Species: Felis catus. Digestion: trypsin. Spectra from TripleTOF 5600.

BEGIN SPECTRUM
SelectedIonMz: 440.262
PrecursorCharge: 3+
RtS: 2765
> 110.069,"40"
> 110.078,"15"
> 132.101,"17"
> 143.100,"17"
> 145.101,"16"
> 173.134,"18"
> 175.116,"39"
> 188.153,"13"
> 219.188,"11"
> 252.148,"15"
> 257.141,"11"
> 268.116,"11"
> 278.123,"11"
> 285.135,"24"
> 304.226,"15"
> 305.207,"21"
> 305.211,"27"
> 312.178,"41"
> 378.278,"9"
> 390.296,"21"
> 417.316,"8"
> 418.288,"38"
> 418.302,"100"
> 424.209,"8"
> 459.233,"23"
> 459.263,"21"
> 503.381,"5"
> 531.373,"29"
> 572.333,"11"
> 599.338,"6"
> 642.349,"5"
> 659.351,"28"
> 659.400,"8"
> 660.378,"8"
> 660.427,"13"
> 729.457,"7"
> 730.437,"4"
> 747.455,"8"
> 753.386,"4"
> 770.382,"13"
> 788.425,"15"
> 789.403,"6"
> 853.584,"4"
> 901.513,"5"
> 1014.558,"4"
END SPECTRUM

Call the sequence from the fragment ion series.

The precursor has m/z 440.262 and charge 3+, which gives a neutral mass of 1317.764 Da.

The y series is read from the C-terminus and starts from water plus a proton (19.018):
y1 175.116: +156.098 = R
y2 312.178: +137.062 = H
y4 572.333: +260.155 = a gap (could be F + L/I, in either order)
y5 659.351: +87.018 = S
Beyond the last y ion, up to the whole peptide (MH+): 659.42 = residues not identified by this step

b series | from N-terminus | start H+ (1.007):
b1 418.302: +417.295 = L/I with the terminal +304.21
b2 531.373: +113.071 = L/I
b3 660.427: +129.054 = E
b4 747.455: +87.028 = S

Reading, N- to C-terminus: (itraq8)-LLES<gap 260.155>HR (unresolved stretches are given as masses). L stands for leucine or isoleucine, which have the same mass.

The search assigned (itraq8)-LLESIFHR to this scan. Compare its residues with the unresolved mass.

IF weighs 260.152, for the gap of 260.155.
Calculated mass 1317.771 Da; observed 1317.764 Da.

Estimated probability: 98%
Assigned peaks:
- b1, 418.302
- y2, 312.178
- imm H, 110.069
- y1, 175.116
- b2, 531.373
- y5, 659.351
- intact tag, 305.211
- internal FH, 285.135
- a1, 390.296
- b3, 660.427
- y6-H2O, 770.382
- internal FH-CO, 257.141
- y4, 572.333
- b4, 747.455
- b4-H2O, 729.457
- a2, 503.381
- y5-NH3, 642.349